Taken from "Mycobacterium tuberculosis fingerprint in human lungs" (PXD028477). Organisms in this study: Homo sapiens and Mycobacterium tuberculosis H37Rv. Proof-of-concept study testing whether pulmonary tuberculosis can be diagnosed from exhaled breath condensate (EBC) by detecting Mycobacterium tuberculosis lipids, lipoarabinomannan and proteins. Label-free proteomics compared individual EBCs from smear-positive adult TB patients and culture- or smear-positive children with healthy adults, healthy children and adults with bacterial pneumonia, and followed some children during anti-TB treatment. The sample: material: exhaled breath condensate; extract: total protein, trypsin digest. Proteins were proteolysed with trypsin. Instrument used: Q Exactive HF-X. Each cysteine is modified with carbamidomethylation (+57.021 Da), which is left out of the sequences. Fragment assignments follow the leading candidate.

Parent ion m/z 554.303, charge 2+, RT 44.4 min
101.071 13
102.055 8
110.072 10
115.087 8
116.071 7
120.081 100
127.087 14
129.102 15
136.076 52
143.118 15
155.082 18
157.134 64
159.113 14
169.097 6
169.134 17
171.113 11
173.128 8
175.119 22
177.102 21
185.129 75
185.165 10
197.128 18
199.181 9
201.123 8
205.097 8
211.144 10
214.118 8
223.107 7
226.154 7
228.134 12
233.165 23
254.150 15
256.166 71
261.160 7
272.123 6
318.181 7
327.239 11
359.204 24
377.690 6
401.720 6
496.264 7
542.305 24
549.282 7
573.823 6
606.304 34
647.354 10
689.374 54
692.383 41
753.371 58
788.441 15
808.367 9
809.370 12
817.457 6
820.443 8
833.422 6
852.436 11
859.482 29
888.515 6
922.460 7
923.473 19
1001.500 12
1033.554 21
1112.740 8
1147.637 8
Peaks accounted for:
* 175.119 = y1 +R
* 549.282 = y5
* 606.304 = y6 +G
* 753.371 = y7 +F
* 852.436 = y8 +V
* 923.473 = y9 +A
* 185.129 = b2 +AL
* 256.166 = b3 +A
* 542.305 = y6-CH4SO
* 689.374 = y7-CH4SO
* 788.441 = y8-CH4SO
* 859.482 = y9-CH4SO
* 157.134 = a2
* 318.181 = int AVF
* 120.081 = Imm-F
Sequence: ALAVFGGM[Oxidation]GLR
ID confidence: 0.99
Mods: oxidation on M8 | Molecular formula: C49H82N14O13S | Monoisotopic mass: 1106.5907 Da | Intensity explained: 50% | Bonds covered: 6 of 10 | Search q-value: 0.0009 | Protein match: Medium/long-chain-fatty-acid--CoA ligase FadD6 (fadD6, O05307) | Position in protein: 227-237 | Species: Mycobacterium tuberculosis | Precursor neutral mass: 1106.591 Da | Order not fixed by the main ion series: A1-L2, G7-L10